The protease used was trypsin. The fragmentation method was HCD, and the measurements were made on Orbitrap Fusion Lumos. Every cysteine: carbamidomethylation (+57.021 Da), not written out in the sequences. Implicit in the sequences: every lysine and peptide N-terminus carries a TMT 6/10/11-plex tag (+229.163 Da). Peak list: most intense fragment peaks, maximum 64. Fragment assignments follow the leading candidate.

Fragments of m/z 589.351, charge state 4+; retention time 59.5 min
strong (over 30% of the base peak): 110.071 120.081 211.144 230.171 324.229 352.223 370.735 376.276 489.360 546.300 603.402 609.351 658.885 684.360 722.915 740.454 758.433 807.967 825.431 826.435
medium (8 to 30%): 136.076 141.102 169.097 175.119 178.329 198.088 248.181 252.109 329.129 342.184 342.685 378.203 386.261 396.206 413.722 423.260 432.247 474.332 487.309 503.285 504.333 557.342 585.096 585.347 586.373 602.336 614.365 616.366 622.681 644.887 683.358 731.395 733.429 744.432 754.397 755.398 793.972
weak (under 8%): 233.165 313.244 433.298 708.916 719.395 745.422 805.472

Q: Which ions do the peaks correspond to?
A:
y(1) +K	376.28
y(2) +L	489.36
y(3) +N	603.40
y(4) +H	740.45
y(4) 2+	370.74
b(2) +MA	432.25
b(3) +A	503.29
b(4) +I	616.37
b(5) +D	731.40
b(7) 2+ +EK	609.35
b(8) 2+ +V	658.89
b(9) 2+ +Q	722.92
b(10) 2+ +A	758.43
b(11) 2+ +V	807.97
b(13) 3+ +HN	622.68
y(3)-NH3	586.37
precursor-NH3 4+	585.10
internal HN	252.11
internal EK	487.31
internal DEK	602.34
immonium H	110.07
cleaved tag	230.17
precursor-NH3 4+ iso1	585.35

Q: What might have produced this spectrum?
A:
#1 MAAIDEKVQAVHNLK - 0.99

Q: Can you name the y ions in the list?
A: y1, y2, y3 and y4.

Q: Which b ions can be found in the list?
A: b2, b3, b4, b5, b7, b8, b9, b10, b11 and b13.